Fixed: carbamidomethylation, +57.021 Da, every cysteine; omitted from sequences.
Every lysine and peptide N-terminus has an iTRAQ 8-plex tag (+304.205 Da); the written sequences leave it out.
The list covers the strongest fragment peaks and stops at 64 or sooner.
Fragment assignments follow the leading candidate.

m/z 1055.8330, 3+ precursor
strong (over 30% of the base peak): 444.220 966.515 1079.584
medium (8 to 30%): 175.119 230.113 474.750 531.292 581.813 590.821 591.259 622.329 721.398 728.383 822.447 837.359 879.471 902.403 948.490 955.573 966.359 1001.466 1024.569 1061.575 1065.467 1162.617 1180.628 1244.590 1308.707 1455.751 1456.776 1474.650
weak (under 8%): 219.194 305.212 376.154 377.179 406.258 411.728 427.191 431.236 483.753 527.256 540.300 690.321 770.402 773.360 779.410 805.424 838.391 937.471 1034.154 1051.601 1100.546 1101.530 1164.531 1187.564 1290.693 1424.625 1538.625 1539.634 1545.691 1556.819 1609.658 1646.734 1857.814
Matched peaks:
y4 444.22
b7 966.52
b8 1079.58
b9 1180.63
b4 721.40
b5 822.45
y5 591.26
y9-CH4SO 1001.47
b10 1308.71
y9 1065.47
y1 175.12
b7-H2O 948.49
b8-H2O 1061.58
b3 622.33
y8-CH4SO 902.40
b11 1455.75
int(TQ) 230.11
b6 879.47
y7 837.36
b9-H2O 1162.62
y12-CH4SO 1244.59
y14-CH4SO 1474.65
b1 406.26
y6 690.32
int(VEM(ox)) 376.15
y7-CH4SO 773.36
b10-H2O 1290.69
y10 1164.53
b12 1556.82
y16-CH4SO 1646.73
intact tag 305.21
y11-CH4SO 1187.56
y14 iso1 1539.63
y4-NH3 427.19
y5-CH4SO 527.26
y15 1609.66
int(TQF) 377.18
y14 1538.63
y17 1857.81
Suggested sequence: TTDVTGSITQFTADDGSVVEM(ox)VM(ox)PGDR (confidence 0.99)
Modified residues: oxidation on M21 and oxidation on M23 | Molecular formula: C124[13C]7H213N34[15N]O51S2 | Calculated monoisotopic mass: 3164.4796 Da | Mass error: -0.8 ppm | Share of listed intensity explained: 74% | Backbone bonds with an ion: 19 of 26 | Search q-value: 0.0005 | Species: Phaeodactylum tricornutum

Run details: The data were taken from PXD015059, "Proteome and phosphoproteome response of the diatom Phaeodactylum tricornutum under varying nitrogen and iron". The origin of the sample is Phaeodactylum tricornutum. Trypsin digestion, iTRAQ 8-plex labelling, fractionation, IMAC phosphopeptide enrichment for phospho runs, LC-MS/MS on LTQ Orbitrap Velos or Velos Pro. Sample conditions: material: cells. The enzyme used for digestion was trypsin. MS/MS acquired on LTQ Orbitrap Velos.